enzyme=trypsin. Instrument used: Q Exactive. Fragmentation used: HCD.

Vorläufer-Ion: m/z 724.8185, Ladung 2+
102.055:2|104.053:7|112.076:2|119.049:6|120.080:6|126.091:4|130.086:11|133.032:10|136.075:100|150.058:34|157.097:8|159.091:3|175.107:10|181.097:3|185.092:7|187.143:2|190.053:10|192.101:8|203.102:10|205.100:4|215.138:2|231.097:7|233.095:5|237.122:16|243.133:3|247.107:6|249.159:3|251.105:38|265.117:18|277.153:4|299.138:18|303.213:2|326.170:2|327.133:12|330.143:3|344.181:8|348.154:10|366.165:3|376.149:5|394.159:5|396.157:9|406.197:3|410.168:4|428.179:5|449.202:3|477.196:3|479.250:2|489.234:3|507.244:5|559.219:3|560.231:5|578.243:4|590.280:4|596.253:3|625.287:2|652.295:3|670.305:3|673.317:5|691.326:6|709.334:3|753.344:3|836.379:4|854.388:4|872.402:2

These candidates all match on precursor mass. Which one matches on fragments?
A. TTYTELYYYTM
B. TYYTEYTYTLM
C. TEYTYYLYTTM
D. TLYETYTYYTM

Best fit: A

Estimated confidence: 0.99
Fragment ions: 136.075 = imm Y; 251.105 = y2; 150.058 = y1; 265.117 = internal TY; 299.138 = internal YY-CO; 237.122 = internal TY-CO; 327.133 = internal YY; 348.154 = b3-H2O; 203.102 = b2; 175.107 = a2; 396.157 = y3-H2O; 344.181 = internal TEL; 104.053 = imm M; 231.097 = internal TE; 185.092 = b2-H2O; 247.107 = internal TY-H2O; 691.326 = b6-H2O; 376.149 = internal YTE-H2O; 507.244 = internal YTEL; 233.095 = y2-H2O; 428.179 = internal YYT; 394.159 = internal YTE; 578.243 = b5-H2O; 277.153 = internal LY; 854.388 = b7-H2O; 410.168 = internal YYT-H2O; 709.334 = b6; 449.202 = b4-H2O; 366.165 = b3; 243.133 = internal EL; 559.219 = y4-H2O; 249.159 = internal LY-CO; 406.197 = internal ELY; 596.253 = b5; 215.138 = internal EL-CO; 326.170 = internal TEL-H2O; 102.055 = imm E; 872.402 = b7